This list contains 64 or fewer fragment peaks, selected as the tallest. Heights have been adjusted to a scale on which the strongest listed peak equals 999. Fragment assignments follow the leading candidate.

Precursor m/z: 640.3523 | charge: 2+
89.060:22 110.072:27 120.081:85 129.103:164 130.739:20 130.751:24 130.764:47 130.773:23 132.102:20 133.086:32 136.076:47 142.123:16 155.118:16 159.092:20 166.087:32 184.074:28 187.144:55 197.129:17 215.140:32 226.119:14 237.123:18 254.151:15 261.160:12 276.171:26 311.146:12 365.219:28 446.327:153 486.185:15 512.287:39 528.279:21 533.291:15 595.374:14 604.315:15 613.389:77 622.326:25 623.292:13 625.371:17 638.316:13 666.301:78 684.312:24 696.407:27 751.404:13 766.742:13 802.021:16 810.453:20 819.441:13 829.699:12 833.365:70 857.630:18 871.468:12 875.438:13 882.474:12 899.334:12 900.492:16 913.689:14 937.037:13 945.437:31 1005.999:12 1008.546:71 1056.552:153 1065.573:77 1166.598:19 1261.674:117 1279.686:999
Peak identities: 166.087 y1; 237.123 y2; 365.219 y3; 512.287 y4; 625.371 y5; 696.407 y6; 810.453 y7; 1008.546 y9; 1065.573 y10; 533.291 y10^2+; 215.140 b2; 197.129 b2-H2O; 254.151 b3-H2O; 638.316 b7-NH3; 751.404 b8-NH3; 187.144 a2; 120.081 F immonium
Peptide call: LTGPTNAIFKAF
Certainty: 0.90
Close rivals: n/a
Modifications: none | Theoretical neutral mass: 1278.6972 Da | Precursor mass error: -5.6 ppm | Share of listed intensity explained: 18% | Protein: Poly(rC)-binding protein 1 (PCBP1, Q15365) | Residues: 61-72 | Species: Homo sapiens

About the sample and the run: The sample material stems from Homo sapiens. Conditions of this sample: strain: Fibro-iPSC; material: cells; treatment: untreated; extract: MHC class I immunoprecipitation (W6/32). Keep in mind that nobody digested this sample with a protease before measuring it. The instrument in this experiment was Q Exactive HF.